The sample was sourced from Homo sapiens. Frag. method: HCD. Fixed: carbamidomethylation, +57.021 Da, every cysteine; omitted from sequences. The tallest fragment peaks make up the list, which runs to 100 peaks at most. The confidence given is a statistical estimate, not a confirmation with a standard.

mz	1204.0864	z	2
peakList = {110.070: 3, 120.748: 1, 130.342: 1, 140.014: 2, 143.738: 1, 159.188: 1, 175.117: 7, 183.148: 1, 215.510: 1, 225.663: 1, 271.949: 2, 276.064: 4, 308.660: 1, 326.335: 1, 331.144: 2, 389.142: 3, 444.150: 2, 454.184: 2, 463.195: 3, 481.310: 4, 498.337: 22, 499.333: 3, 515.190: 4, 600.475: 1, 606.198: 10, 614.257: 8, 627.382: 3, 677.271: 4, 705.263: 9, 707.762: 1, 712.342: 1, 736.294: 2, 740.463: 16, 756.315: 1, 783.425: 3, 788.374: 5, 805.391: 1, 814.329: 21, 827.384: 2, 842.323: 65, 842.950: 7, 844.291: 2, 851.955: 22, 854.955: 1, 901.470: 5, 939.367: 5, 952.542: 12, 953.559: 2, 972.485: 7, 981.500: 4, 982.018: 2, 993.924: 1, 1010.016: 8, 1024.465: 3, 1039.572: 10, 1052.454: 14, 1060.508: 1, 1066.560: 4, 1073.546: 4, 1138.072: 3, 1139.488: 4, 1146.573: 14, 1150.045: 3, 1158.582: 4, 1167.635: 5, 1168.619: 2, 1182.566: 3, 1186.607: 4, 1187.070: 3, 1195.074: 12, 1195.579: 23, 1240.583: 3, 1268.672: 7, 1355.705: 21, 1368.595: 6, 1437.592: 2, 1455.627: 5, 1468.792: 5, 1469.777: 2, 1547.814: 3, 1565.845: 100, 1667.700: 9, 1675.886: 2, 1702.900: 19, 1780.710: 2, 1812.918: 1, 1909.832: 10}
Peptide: DCLGCVHPISTQSPDLEPILR
Certainty: secure
Other possibilities: none close
PTMs: only the fixed ones
Monoisotopic mass: 2406.1672 Da
Precursor mass error: -3.7 ppm
Share of listed intensity explained: 84%
Bonds covered: 17 of 20
Source protein: Kininogen-1 (KNG1, P01042)
Measured neutral mass: 2406.158 Da
Peak labels:
- 110.070: immonium H
- 175.117: y1
- 276.064: b2
- 331.144: int CLG
- 389.142: b3
- 454.184: int GCVH
- 481.310: y4-17
- 498.337: y4
- 606.198: b5
- 627.382: y5
- 677.271: a6
- 705.263: b6
- 740.463: y6
- 783.425: y14^2+
- 814.329: a7
- 842.323: b7
- 842.950: y15-18^2+
- 851.955: y15^2+
- 939.367: b8
- 952.542: y8
- 972.485: y17-18^2+
- 981.500: y17^2+
- 1010.016: y18^2+
- 1024.465: a9
- 1039.572: y9
- 1052.454: b9
- 1066.560: y19^2+
- 1138.072: y20-17^2+
- 1139.488: b10
- 1146.573: y20^2+
- 1167.635: y10
- 1195.074: p-18^2+
- 1195.579: p-17^2+
- 1268.672: y11
- 1355.705: y12
- 1368.595: b12
- 1455.627: b13
- 1468.792: y13
- 1547.814: y14-18
- 1565.845: y14
- 1667.700: b15
- 1702.900: y15
- 1909.832: b17